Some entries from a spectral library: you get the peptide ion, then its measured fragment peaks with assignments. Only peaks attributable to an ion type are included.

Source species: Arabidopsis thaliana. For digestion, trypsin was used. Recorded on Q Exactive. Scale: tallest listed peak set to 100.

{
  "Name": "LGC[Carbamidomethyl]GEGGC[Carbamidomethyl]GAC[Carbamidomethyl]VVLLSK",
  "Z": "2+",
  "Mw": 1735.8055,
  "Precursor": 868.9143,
  "peaks": [[129.103,41,"y1-18"],[130.087,16,"y1-17"],[133.044,72,"C(cam) immonium"],[147.113,37,"y1"],[171.113,18,"b2"],[187.073,8,"internal GE"],[201.124,5,"internal LS"],[216.135,15,"y2-18"],[218.060,34,"internal GC[Carbamidomethyl]"],[234.146,100,"y2"],[275.081,17,"internal GC[Carbamidomethyl]G"],[303.148,18,"a3"],[331.146,39,"b3"],[347.103,24,"internal C[Carbamidomethyl]GE"],[347.230,79,"y3"],[388.165,16,"b4"],[404.126,16,"internal GC[Carbamidomethyl]GE"],[460.315,94,"y4"],[489.216,8,"a5"],[517.205,14,"b5"],[559.383,44,"y5"],[658.452,18,"y6"],[775.345,6,"y15-17^2+"],[818.488,28,"y7"],[889.518,15,"y8"],[919.343,6,"b10"],[946.548,52,"y9"],[1079.391,5,"b11"],[1106.580,28,"y10"],[1163.596,41,"y11"],[1178.433,19,"b12"],[1220.624,83,"y12"],[1259.504,6,"b13-18"],[1277.499,17,"b13"],[1349.646,19,"y13"],[1406.683,37,"y14"]]
}
Chance of being right: 0.99

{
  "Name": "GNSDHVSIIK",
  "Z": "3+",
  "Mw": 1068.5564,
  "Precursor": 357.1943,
  "peaks": [[129.103,73,"y1-18"],[130.087,79,"y1-17"],[147.114,100,"y1"],[155.046,32,"b2-17"],[172.072,18,"b2"],[242.186,6,"y2-18"],[260.198,52,"y2"],[348.724,24,"y6^2+"],[373.281,8,"y3"],[406.239,6,"y7^2+"],[439.192,10,"internal SDHV"],[449.754,18,"y8^2+"],[460.317,31,"y4"],[494.159,7,"b5-17"],[498.265,18,"y9-17^2+"],[559.383,28,"y5"]]
}
Chance of being right: 0.99

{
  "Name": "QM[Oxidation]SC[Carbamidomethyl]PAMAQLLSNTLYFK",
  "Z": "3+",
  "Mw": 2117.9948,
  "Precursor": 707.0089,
  "peaks": [[120.082,100,"F immonium"],[129.103,13,"y1-18"],[136.077,13,"Y immonium"],[147.113,20,"y1"],[294.182,30,"y2"],[457.249,35,"y3"],[499.239,14,"internal PAMAQ"],[523.167,32,"b4"],[674.233,18,"b6-17"],[691.257,49,"b6"],[785.417,14,"y6"],[804.282,12,"b7-18"],[822.298,28,"b7"],[872.455,58,"y7"],[985.540,50,"y8"],[1021.390,12,"b9"],[1098.630,23,"y9"]]
}
Chance of being right: 0.99

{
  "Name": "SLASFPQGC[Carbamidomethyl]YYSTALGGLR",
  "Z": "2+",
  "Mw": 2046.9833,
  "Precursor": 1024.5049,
  "peaks": [[120.082,13,"F immonium"],[159.077,2,"internal AS"],[173.129,18,"a2"],[175.120,6,"y1"],[198.125,2,"internal PQ-28"],[201.124,24,"b2"],[226.120,16,"internal PQ"],[254.152,2,"b3-18"],[272.161,10,"b3"],[283.140,5,"internal PQG"],[288.134,4,"internal ASF-18"],[306.147,2,"internal ASF"],[341.183,19,"b4-18"],[345.227,2,"y3"],[359.192,8,"b4"],[402.248,14,"y4"],[443.171,2,"internal PQGC[Carbamidomethyl]"],[460.257,5,"y9-18^2+"],[488.253,7,"b5-18"],[515.330,7,"y5"],[586.369,5,"y6"],[687.415,7,"y7"],[714.341,2,"b7-17"],[763.366,6,"y14-17^2+"],[769.299,2,"internal PQGC[Carbamidomethyl]YY"],[771.877,43,"y14^2+"],[774.453,17,"y8"],[845.410,8,"y15^2+"],[937.522,17,"y9"],[1100.574,13,"y10"],[1260.617,7,"y11"],[1317.632,43,"y12"],[1428.652,5,"y13-17"],[1445.691,11,"y13"],[1525.704,6,"y14-17"],[1542.746,100,"y14"],[1689.811,4,"y15"],[1776.842,4,"y16"]]
}
Chance of being right: 0.99

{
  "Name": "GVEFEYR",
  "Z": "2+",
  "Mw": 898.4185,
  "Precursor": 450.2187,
  "peaks": [[120.082,23,"F immonium"],[129.103,100,"a2"],[136.077,18,"Y immonium"],[157.098,26,"b2"],[158.093,5,"y1-17"],[175.120,21,"y1"],[201.124,1,"internal VE-28"],[229.120,2,"internal VE"],[249.124,5,"internal EF-28"],[259.109,5,"internal EF-18"],[277.118,4,"internal EF"],[286.139,2,"b3"],[321.158,10,"y2-17"],[338.184,46,"y2"],[388.151,1,"internal EFE-18"],[406.163,2,"internal EFE"],[467.228,15,"y3"],[597.274,1,"y4-17"],[614.297,36,"y4"],[743.339,60,"y5"]]
}
Chance of being right: 0.98